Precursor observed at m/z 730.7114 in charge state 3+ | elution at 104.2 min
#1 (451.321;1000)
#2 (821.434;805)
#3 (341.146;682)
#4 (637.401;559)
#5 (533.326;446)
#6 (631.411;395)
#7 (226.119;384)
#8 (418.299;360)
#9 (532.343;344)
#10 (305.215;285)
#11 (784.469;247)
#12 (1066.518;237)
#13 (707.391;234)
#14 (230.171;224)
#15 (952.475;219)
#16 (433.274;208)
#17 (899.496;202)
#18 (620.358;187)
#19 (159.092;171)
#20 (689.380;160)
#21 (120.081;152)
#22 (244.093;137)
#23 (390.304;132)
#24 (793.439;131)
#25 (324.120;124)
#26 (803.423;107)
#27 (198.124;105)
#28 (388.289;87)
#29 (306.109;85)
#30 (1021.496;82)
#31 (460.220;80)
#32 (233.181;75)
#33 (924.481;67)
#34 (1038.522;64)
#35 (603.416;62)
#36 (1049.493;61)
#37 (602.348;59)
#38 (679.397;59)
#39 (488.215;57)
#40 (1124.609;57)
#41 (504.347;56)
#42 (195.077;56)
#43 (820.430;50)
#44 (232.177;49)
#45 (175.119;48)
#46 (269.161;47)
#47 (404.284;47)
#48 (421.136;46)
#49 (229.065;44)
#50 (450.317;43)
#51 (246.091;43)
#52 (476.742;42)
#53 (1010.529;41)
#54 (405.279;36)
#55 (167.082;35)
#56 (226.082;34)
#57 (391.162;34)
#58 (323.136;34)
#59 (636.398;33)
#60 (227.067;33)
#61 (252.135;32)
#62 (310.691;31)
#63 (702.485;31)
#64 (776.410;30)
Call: (+304.21)-IDSSNMNPQDFWK(+304.21)
Conf.: 0.99
Mods: a TMTpro tag on the N-terminus and a TMTpro tag on K13; Theoretical neutral mass: 2189.1072 Da; Matched intensity: 74%; Backbone bonds with an ion: 11 of 12; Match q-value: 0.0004; Precursor neutral mass: 2189.112 Da; Order taken from the database: P8-Q9
Explained peaks: 120.081 imm. F, 159.092 imm. W, 198.124 int(PQ-CO), 226.119 int(PQ), 244.093 int(QD), 246.091 int(NM), 305.215 whole tag, 310.691 y2-NH3(2+), 341.146 int(PQD), 390.304 a1, 391.162 int(QDF), 418.299 b1, 451.321 y1, 488.215 int(PQDF), 533.326 b2, 602.348 b3-H2O, 620.358 b3, 637.401 y2, 679.397 a4, 689.380 b4-H2O, 707.391 b4, 784.469 y3, 793.439 a5, 803.423 b5-H2O, 821.434 b5, 899.496 y4, 924.481 a6, 952.475 b6, 1010.529 y5-NH3, 1038.522 a7, 1049.493 b7-NH3, 1066.518 b7, 1124.609 y6

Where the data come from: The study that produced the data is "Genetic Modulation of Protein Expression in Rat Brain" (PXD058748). Derived from Rattus norvegicus. Protein digestion was performed with trypsin. Note that the data were acquired on Orbitrap Fusion with HCD fragmentation.